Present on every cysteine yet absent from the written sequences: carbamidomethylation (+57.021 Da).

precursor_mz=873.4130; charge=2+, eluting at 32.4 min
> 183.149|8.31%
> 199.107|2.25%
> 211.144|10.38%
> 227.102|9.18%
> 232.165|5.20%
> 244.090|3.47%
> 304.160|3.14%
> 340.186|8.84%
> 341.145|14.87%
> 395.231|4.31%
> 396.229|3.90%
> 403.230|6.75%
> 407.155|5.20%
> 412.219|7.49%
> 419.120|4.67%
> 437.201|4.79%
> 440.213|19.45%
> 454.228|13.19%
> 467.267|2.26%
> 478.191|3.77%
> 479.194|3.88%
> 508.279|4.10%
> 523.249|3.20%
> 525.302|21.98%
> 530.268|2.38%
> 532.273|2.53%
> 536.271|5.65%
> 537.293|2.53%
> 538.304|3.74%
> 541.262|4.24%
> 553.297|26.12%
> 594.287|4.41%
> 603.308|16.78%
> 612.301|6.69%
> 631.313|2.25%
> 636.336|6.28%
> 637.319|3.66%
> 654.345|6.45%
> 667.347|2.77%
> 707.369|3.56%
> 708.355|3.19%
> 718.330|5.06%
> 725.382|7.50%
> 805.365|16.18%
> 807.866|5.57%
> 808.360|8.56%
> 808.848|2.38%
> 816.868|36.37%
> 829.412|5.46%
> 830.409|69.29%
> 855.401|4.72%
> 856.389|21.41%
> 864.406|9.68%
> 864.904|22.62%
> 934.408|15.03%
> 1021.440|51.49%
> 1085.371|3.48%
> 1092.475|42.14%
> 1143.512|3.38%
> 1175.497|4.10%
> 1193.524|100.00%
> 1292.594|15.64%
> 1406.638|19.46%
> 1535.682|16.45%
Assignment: LPENVTASESDAEVER [0.99]
Modifications: none; Formula: C71H116N20O31; Calculated monoisotopic mass: 1744.8115 Da; Explained intensity: 77%; Bond coverage: 14 of 15; From protein: NACHT, LRR and PYD domains-containing protein 2 (NLRP2, Q9NX02); Species: Homo sapiens; Residues whose order the peaks leave open: E15-R16
Peak assignments:
> 183.149|8.31% a2
> 199.107|2.25% internal PE-CO
> 211.144|10.38% b2
> 227.102|9.18% internal PE
> 232.165|5.20% ?
> 244.090|3.47% internal EN
> 304.160|3.14% y2
> 340.186|8.84% b3
> 341.145|14.87% internal PEN
> 395.231|4.31% ?
> 396.229|3.90% ?
> 403.230|6.75% y3
> 407.155|5.20% ?
> 412.219|7.49% ?
> 419.120|4.67% ?
> 437.201|4.79% b4-NH3
> 440.213|19.45% internal PENV
> 454.228|13.19% b4
> 467.267|2.26% ?
> 478.191|3.77% ?
> 479.194|3.88% ?
> 508.279|4.10% ?
> 523.249|3.20% ?
> 525.302|21.98% a5
> 530.268|2.38% ?
> 532.273|2.53% y4
> 536.271|5.65% b5-NH3
> 537.293|2.53% ?
> 538.304|3.74% ?
> 541.262|4.24% internal PENVT
> 553.297|26.12% b5
> 594.287|4.41% ?
> 603.308|16.78% y5
> 612.301|6.69% internal PENVTA
> 631.313|2.25% ?
> 636.336|6.28% b6-H2O
> 637.319|3.66% b6-NH3
> 654.345|6.45% b6
> 667.347|2.77% ?
> 707.369|3.56% b7-H2O
> 708.355|3.19% b7-NH3
> 718.330|5.06% y6
> 725.382|7.50% b7
> 805.365|16.18% y7
> 807.866|5.57% y15-H2O(2+)
> 808.360|8.56% y15-NH3(2+)
> 808.848|2.38% ?
> 816.868|36.37% y15(2+)
> 829.412|5.46% ?
> 830.409|69.29% ?
> 855.401|4.72% ?
> 856.389|21.41% ?
> 864.406|9.68% precursor-H2O(2+)
> 864.904|22.62% precursor-NH3(2+)
> 934.408|15.03% y8
> 1021.440|51.49% y9
> 1085.371|3.48% ?
> 1092.475|42.14% y10
> 1143.512|3.38% b11
> 1175.497|4.10% ?
> 1193.524|100.00% y11
> 1292.594|15.64% y12
> 1406.638|19.46% y13
> 1535.682|16.45% y14

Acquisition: In terms of species, the sample is from Homo sapiens. The study examines how HER2-positive BT-474 breast cancer cells respond to the kinase inhibitor lapatinib and how kinome reprogramming and signalling rewiring arise in an established lapatinib-resistant cell line model. Proteome, kinome and phosphoproteome were profiled by mass spectrometry in three biological replicates. Precursors were fragmented using HCD.